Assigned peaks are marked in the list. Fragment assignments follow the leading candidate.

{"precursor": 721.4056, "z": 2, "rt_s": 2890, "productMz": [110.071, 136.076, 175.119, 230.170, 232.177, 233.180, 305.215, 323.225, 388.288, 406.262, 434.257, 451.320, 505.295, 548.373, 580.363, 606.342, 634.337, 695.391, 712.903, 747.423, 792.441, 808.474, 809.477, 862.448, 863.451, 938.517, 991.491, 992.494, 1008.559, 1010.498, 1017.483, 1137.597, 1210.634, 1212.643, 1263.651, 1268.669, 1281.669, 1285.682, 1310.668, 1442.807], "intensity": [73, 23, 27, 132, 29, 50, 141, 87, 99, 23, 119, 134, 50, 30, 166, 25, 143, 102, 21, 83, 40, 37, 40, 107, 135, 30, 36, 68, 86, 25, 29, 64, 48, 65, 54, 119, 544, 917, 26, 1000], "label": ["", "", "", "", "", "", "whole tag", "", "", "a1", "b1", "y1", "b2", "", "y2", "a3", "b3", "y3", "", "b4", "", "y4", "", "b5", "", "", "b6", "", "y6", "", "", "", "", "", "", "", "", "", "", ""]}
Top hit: [+304.2071]-EAELDEK[+304.2071] (secure, 99%)
Elemental formula: C50[13C]14H106N10[15N]4O22 | Calculated mass: 1440.7957 Da | Error: +0.6 ppm | Matched intensity: 25% | Backbone bonds with an ion: 6 of 6 | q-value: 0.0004 | Source protein: Ankyrin 2 (Ank2, A0A0G2KAS9) | Location: 13-19 | Neutral mass: 1440.797 Da | Residues the ladder does not order: none

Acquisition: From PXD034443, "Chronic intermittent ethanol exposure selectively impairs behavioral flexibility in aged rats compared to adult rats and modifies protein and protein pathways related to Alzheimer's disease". Source species: Rattus norvegicus. Experimental condition: material: hippocampus; time: young adult (8 weeks old at start); tmt mix: ethanol gavage and water gavage rats; fraction: 9. Proteins were digested with trypsin. The mass spectrometer used for acquisition was Q Exactive HF.